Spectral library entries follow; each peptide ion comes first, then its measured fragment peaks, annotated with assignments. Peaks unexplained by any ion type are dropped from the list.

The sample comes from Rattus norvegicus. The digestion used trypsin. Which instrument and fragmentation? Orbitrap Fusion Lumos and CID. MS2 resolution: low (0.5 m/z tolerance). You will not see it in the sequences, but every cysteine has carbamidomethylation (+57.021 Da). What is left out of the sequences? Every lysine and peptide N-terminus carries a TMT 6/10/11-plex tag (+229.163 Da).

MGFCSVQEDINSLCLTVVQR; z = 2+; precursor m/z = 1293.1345
1870.92  158 b14
1860.97  263 y16
1773.98  140 y15
1710.94  210 b13
1692.85  88 b13-H2O
1674.95  428 y14
1657.92  241 y14-NH3
1597.67  155 b12
1546.79  372 y13
1528.74  73 y13-H2O
1510.69  291 b11
1417.77  610 y12
1400.78  85 y12-NH3
1396.70  360 b10
1302.75  1000 y11
1284.51  198 b9 isotope
1283.65  854 b9
1266.51  103 b9-NH3
1190.70  80 y10 isotope
1189.60  487 y10
1172.64  104 y10-NH3
1168.58  452 b8
1075.61  286 y9
1039.50  359 b7
988.66  128 y8
911.48  389 b6
893.58  148 b6-H2O
883.45  224 a6
875.50  283 y7
812.40  278 b5
794.39  76 b5-H2O
784.37  132 a5
725.35  136 b4
715.33  94 y6
697.38  104 a4
602.38  125 y5
565.32  165 b3
501.27  82 y4
P(correct): 99%

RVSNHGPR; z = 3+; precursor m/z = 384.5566
489.20  86 b7++
466.15  69 y4
440.61  82 b6++
412.36  69 b5++
378.80  1000 p-H2O+++
343.89  82 b4++
329.29  172 y3
233.59  34 y4++
175.09  30 y1
P(correct): 99%

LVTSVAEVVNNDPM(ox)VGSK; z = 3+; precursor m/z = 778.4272
1470.81  225 b12
1206.64  140 y9
1128.71  202 b9 isotope
1127.72  353 b9
1028.63  227 b8
979.66  345 b17++
978.50  326 y7
936.33  175 b16++
929.54  236 b7
863.45  354 y6
766.90  1000 y12++
735.82  183 b12++
729.62  352 b5
678.57  348 b11++
653.38  150 y10++
619.39  154 y4
603.86  332 y9++
564.57  442 b9++
520.34  474 y3
514.98  414 b8++
432.46  585 y6++
376.21  314 y1
P(correct): 99%

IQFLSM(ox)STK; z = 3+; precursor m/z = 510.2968
731.49  97 b4
577.42  59 b8++
568.49  218 b8-H2O++
564.26  61 y3
526.81  65 b7++
504.42  1000 p-H2O+++
477.48  110 y2
399.92  153 y5++
377.08  37 y1 isotope
376.17  157 y1
356.22  97 y4++
P(correct): 99%

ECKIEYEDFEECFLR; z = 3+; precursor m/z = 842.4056
1536.64  43 y11
1408.62  82 y10 isotope
1407.63  106 y10
1244.57  69 y9
1119.81  97 b13++
1116.57  68 y8 isotope
1115.51  129 y8
1084.28  191 y14++
1046.23  159 b12++
1004.28  52 y13++
1001.53  172 y7 isotope
1000.54  512 y7
966.13  271 b11++
901.72  303 b10++
853.43  35 y6
827.89  40 b9-H2O++
763.59  1000 b8++
725.31  40 y5 isotope
724.34  134 y5
705.86  155 b7++
641.48  115 b6++
595.31  117 y4
560.00  371 b5++
495.34  119 b4++
438.81  62 b3++
359.23  38 b1
P(correct): 99%